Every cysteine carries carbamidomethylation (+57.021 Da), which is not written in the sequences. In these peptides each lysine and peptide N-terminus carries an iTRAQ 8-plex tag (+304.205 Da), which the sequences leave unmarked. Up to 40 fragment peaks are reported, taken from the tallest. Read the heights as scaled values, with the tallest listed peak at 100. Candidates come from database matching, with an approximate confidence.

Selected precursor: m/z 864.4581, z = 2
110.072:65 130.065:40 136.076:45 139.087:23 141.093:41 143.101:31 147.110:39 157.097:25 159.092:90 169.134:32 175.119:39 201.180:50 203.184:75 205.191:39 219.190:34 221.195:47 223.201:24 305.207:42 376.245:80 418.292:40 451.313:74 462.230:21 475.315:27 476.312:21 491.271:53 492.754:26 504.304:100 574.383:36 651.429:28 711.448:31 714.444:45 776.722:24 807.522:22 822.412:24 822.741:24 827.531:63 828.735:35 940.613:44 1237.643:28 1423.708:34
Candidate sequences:
1. ADISSFVIESAER	strong, 90%
Precursor mass error: -1.6 ppm; Backbone bonds with an ion: 4 of 12; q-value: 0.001; Neutral mass: 1726.902 Da
Explained peaks: 175.119 [y1]; 376.245 [b1]; 462.230 [y4]; 491.271 [b2]; 1237.643 [y11]

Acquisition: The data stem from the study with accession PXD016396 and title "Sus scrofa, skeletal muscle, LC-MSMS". The sample was prepared from Sus scrofa domesticus. Recorded for this sample: run type: fraction series; strain: Duroc x Landrace x Large White crossbred; material: longissimus dorsi skeletal muscle; multiplexed diets: control (1.31% lysine), lysine deficiency (0.83% lysine), lysine rescue, pooled reference; fraction: 12. Enzyme used for proteolysis: trypsin. Mass spectrometer: Orbitrap Fusion. Fragmentation method: HCD.